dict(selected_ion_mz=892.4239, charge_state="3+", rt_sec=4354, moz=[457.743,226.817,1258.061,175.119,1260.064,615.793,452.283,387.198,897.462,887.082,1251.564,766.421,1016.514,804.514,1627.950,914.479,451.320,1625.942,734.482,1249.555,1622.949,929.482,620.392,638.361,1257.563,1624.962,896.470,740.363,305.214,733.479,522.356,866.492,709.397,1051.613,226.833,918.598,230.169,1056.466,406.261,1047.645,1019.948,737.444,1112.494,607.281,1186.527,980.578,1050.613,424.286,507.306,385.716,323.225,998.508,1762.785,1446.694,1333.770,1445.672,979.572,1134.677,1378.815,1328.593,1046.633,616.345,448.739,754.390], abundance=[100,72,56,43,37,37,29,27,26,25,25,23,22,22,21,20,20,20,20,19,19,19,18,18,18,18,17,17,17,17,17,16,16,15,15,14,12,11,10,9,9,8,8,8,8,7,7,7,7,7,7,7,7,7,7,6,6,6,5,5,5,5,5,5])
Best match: [TMTpro]-FWAGYSWQDNSDGSGAVRPDR, probability 99%
Molecular formula: C112[13C]7H168N32[15N]2O37
Intensity explained: 38%
Precursor neutral mass: 2674.250 Da
Order taken from the database: W7-D9, N10-D12, G13-S14, G15-R18, P19-D20
Ion assignments:
- y1, 175.119
- tag ion, 305.214
- y7²⁺, 385.716
- y3, 387.198
- a1, 424.286
- y9-H2O²⁺, 448.739
- b1, 452.283
- y9²⁺, 457.743
- y12-NH3²⁺, 607.281
- y12²⁺, 615.793
- b2, 638.361
- b3, 709.397
- b4, 766.421
- y9-H2O, 896.470
- y9, 914.479
- b5, 929.482
- b6-H2O, 998.508
- b6, 1016.514
- y20²⁺, 1112.494
- b9, 1445.672
Further peaks fit a co-eluting peptide: [TMTpro]-TTLLAIESQAK[TMTpro] (2+, m/z 892.04): y1 451.320, b2 507.306, y2 522.356, b3 620.392, b4 733.479, y4 737.444, b5 804.514, y5 866.492, y6 979.572, b7 1046.633, y7 1050.613

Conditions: The digesting enzyme was trypsin. For these measurements the instrument was Orbitrap Fusion Lumos.